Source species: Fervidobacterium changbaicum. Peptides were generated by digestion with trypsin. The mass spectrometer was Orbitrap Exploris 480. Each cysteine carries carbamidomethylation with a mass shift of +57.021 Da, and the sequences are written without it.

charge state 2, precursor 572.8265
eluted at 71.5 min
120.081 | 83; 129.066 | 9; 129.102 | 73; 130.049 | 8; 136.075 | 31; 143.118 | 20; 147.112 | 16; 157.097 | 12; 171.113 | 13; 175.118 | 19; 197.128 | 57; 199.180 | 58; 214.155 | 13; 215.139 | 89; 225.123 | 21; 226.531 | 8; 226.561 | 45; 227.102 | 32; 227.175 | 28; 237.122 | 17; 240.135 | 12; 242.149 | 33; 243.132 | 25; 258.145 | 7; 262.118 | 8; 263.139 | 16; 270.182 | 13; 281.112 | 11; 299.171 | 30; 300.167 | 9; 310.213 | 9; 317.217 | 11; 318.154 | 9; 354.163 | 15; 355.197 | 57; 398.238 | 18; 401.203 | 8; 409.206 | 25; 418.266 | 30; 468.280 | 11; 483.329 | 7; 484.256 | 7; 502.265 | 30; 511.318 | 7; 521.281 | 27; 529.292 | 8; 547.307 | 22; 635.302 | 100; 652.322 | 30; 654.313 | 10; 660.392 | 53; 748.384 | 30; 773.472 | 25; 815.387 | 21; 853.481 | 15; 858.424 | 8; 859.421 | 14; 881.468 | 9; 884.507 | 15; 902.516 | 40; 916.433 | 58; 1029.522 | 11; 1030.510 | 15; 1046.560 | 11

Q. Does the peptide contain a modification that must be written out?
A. No modifications to list.

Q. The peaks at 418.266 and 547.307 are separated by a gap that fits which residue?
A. Difference 129.041, in line with glutamate (E) (residue mass 129.043).

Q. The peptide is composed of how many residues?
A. 10 residues.

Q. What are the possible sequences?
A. EIEILETGLK
Conf.: 0.99

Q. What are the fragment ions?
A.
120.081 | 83 [unassigned]; 129.066 | 9 [unassigned]; 129.102 | 73 [y1-H2O]; 130.049 | 8 [unassigned]; 136.075 | 31 [unassigned]; 143.118 | 20 [unassigned]; 147.112 | 16 [y1]; 157.097 | 12 [unassigned]; 171.113 | 13 [unassigned]; 175.118 | 19 [unassigned]; 197.128 | 57 [unassigned]; 199.180 | 58 [unassigned]; 214.155 | 13 [unassigned]; 215.139 | 89 [a2]; 225.123 | 21 [b2-H2O]; 226.531 | 8 [unassigned]; 226.561 | 45 [unassigned]; 227.102 | 32 [unassigned]; 227.175 | 28 [unassigned]; 237.122 | 17 [unassigned]; 240.135 | 12 [unassigned]; 242.149 | 33 [unassigned]; 243.132 | 25 [b2]; 258.145 | 7 [unassigned]; 262.118 | 8 [unassigned]; 263.139 | 16 [unassigned]; 270.182 | 13 [unassigned]; 281.112 | 11 [unassigned]; 299.171 | 30 [unassigned]; 300.167 | 9 [unassigned]; 310.213 | 9 [unassigned]; 317.217 | 11 [y3]; 318.154 | 9 [unassigned]; 354.163 | 15 [b3-H2O]; 355.197 | 57 [unassigned]; 398.238 | 18 [unassigned]; 401.203 | 8 [int LETG]; 409.206 | 25 [unassigned]; 418.266 | 30 [y4]; 468.280 | 11 [unassigned]; 483.329 | 7 [unassigned]; 484.256 | 7 [unassigned]; 502.265 | 30 [unassigned]; 511.318 | 7 [unassigned]; 521.281 | 27 [unassigned]; 529.292 | 8 [y5-H2O]; 547.307 | 22 [y5]; 635.302 | 100 [unassigned]; 652.322 | 30 [unassigned]; 654.313 | 10 [unassigned]; 660.392 | 53 [y6]; 748.384 | 30 [unassigned]; 773.472 | 25 [y7]; 815.387 | 21 [unassigned]; 853.481 | 15 [unassigned]; 858.424 | 8 [unassigned]; 859.421 | 14 [unassigned]; 881.468 | 9 [unassigned]; 884.507 | 15 [y8-H2O]; 902.516 | 40 [y8]; 916.433 | 58 [unassigned]; 1029.522 | 11 [unassigned]; 1030.510 | 15 [unassigned]; 1046.560 | 11 [unassigned]

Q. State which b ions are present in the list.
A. b2.

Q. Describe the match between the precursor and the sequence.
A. Theoretical m/z = 572.8266, thus error = -0.2 ppm.

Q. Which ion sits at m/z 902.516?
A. Identity of m/z 902.516: y8 - the last 8 residues (EILETGLK), charge 1+.